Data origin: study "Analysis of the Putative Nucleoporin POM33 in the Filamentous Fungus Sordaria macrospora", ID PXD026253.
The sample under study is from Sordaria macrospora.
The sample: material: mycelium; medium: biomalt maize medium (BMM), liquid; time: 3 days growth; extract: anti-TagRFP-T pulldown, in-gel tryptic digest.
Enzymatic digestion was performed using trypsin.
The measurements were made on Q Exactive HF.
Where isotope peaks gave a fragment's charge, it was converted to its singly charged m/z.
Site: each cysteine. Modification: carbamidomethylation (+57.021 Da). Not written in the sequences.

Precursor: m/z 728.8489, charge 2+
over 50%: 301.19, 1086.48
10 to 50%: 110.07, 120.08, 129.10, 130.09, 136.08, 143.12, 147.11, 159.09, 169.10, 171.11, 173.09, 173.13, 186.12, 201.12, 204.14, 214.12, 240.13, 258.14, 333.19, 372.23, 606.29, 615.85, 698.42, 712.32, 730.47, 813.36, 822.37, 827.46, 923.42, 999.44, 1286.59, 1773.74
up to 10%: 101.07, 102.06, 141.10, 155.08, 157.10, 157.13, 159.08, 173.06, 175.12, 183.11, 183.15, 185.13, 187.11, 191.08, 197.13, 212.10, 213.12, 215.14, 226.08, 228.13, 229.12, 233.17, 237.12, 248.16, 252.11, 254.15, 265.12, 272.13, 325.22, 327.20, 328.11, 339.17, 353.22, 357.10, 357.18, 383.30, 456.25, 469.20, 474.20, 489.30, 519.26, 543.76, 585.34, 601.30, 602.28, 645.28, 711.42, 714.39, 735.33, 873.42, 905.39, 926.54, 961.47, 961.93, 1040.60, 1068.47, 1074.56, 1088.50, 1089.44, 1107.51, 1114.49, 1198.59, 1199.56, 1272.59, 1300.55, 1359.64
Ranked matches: {"VASIYTSESGEWK": "firm"}
PTMs: none; Elemental formula: C65H97N15O23; Theoretical neutral mass: 1455.6882 Da; Intensity explained: 39%; Bond coverage: 10 of 12; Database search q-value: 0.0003; Protein: Protein kinase domain-containing protein (SMACR_07848, A0A8S8ZTK9); Residues: 143-155; Protein's organism: Sordaria macrospora; Observed mass: 1455.683 Da; Stretches of unproven order: V1-A2, G10-E11
Ion assignments: 147.11 is y1 +K, 333.19 is y2 +W, 519.26 is y4 +GE, 606.29 is y5 +S, 735.33 is y6 +E, 822.37 is y7 +S, 923.42 is y8 +T, 1086.48 is y9 +Y, 1199.56 is y10 +I, 1286.59 is y11 +S, 171.11 is b2 +VA, 258.14 is b3 +S, 129.10 is y1-H2O, 130.09 is y1-NH3, 905.39 is y8-H2O, 1068.47 is y9-H2O, 240.13 is b3-H2O, 353.22 is b4-H2O, 143.12 is a2, 102.06 is Imm-E, 136.08 is Imm-Y, 159.09 is Imm-W